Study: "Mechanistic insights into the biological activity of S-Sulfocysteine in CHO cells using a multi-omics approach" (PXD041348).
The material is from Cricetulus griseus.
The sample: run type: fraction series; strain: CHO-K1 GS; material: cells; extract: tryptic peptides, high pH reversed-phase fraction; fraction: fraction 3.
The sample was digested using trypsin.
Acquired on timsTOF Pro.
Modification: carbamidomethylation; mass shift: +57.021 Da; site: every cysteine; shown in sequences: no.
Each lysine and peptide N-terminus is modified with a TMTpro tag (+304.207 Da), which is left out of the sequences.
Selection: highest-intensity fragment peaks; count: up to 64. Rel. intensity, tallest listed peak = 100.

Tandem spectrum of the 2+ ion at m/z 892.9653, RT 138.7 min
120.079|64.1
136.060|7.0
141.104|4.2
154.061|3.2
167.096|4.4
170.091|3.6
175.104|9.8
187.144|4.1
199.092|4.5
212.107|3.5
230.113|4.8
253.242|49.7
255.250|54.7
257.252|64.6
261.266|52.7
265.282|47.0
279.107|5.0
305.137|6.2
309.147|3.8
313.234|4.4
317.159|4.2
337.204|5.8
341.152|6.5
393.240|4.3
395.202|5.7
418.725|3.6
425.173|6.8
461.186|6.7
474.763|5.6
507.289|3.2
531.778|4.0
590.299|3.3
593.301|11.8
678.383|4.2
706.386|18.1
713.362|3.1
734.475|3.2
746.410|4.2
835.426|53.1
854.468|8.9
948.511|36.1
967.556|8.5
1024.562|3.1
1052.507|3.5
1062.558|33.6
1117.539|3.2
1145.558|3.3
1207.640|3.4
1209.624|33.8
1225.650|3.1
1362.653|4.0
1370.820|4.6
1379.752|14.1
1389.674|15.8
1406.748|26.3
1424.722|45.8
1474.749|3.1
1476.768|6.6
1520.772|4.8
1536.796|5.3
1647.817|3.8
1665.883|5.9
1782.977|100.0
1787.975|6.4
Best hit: CQLEINFNTLQT (confidence 0.99)
Elemental formula: C71[13C]7H126N18[15N]2O25S; Calculated monoisotopic mass: 1783.9099 Da; Share of listed intensity explained: 33%; Backbone bonds with an ion: 7 of 11; Order taken from the database: C1-Q2, N8-T9, L10-T12
Fragment annotation:
120.079: immonium F
835.426: b4
1424.722: b9
948.511: b5
1209.624: b7
1062.558: b6
706.386: b3
593.301: b2
1520.772: b10-NH3
230.113: y2-H2O
678.383: a3